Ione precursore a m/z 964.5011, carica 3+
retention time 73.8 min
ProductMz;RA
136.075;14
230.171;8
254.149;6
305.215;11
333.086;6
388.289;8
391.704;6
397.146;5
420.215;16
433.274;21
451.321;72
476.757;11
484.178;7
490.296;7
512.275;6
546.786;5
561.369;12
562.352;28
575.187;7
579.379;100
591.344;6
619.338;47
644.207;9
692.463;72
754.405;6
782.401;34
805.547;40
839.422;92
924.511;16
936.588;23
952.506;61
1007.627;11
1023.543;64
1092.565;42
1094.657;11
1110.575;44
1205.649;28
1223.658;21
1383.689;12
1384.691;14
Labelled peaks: 451.321 = y1 +K[TMTpro], 579.379 = y2 +Q, 692.463 = y3 +I, 805.547 = y4 +L, 936.588 = y5 +M, 1007.627 = y6 +A, 1094.657 = y7 +S, 433.274 = b1 +[TMTpro]-Q, 490.296 = b2 +G, 619.338 = b3 +E, 782.401 = b4 +Y, 839.422 = b5 +G, 952.506 = b6 +L, 1023.543 = b7 +A, 1110.575 = b8 +S, 1223.658 = b9 +I, 1383.689 = b10 +C[Carbamidomethyl], 561.369 = y2-H2O, 562.352 = y2-NH3, 1092.565 = b8-H2O, 1205.649 = b9-H2O, 591.344 = a3, 754.405 = a4, 924.511 = a6, 333.086 = C[Carbamidomethyl]N[Deamidated]G internal, 136.075 = immonium Y, 305.215 = whole tag, 1384.691 = b10 M+1
Plausible peptides:
* [TMTpro]-QGEYGLASIC[Carbamidomethyl]N[Deamidated]GGGGASAMLIQK[TMTpro] - 80%
Measured neutral mass: 2890.481 Da

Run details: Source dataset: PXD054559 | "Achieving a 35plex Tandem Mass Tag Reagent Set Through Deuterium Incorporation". organism=Homo sapiens. Recorded for this sample: material: cells. The proteins underwent trypsin digestion. Fragmentation was done with HCD.